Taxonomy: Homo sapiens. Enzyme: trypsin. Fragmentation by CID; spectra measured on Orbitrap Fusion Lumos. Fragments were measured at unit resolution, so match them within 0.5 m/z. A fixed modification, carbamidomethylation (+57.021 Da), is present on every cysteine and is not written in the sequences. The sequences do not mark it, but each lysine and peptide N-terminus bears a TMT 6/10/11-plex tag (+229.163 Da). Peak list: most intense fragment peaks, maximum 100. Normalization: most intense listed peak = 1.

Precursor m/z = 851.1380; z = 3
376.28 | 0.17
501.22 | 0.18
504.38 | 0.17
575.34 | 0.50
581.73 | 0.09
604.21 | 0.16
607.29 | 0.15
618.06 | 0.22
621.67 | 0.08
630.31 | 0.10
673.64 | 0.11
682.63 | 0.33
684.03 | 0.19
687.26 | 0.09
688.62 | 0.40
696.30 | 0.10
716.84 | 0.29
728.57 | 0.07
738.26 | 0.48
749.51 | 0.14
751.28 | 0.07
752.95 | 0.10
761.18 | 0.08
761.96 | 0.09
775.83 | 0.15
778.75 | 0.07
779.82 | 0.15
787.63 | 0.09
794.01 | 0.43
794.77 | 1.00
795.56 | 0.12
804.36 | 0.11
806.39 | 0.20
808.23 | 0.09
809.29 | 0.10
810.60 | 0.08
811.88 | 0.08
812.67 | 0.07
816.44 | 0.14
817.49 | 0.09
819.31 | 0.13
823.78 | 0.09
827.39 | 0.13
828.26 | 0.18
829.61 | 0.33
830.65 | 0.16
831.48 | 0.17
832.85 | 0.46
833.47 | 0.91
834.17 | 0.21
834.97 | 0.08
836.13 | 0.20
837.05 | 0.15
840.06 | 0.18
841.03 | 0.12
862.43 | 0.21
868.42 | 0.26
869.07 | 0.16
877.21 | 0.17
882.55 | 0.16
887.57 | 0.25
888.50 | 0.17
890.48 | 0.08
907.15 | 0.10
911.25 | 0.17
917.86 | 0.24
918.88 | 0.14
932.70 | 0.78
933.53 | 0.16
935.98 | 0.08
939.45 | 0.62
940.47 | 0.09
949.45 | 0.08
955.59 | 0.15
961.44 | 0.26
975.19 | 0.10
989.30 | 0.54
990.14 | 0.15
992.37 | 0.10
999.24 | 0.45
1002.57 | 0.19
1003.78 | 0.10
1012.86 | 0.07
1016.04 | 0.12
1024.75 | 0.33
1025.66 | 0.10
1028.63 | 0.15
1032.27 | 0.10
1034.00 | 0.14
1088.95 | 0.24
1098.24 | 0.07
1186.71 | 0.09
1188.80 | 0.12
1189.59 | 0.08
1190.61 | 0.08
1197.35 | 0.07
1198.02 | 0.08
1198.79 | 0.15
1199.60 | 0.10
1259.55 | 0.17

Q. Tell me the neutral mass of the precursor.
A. The expression (m/z − 1.00728) × 3 evaluates to 2550.392 Da.

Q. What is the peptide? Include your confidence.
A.
  FEKELEEWDAQLAQK | 99%

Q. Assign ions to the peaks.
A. 376.28 -> y1; 504.38 -> y2; 575.34 -> y3; 688.62 -> y4; 816.44 -> y5; 887.57 -> y6; 1002.57 -> y7; 1188.80 -> y8; 618.06 -> b6²⁺; 682.63 -> b7²⁺; 832.85 -> b9²⁺; 868.42 -> b10²⁺; 932.70 -> b11²⁺; 989.30 -> b12²⁺; 1024.75 -> b13²⁺; 817.49 -> y5 iso1; 888.50 -> y6 iso1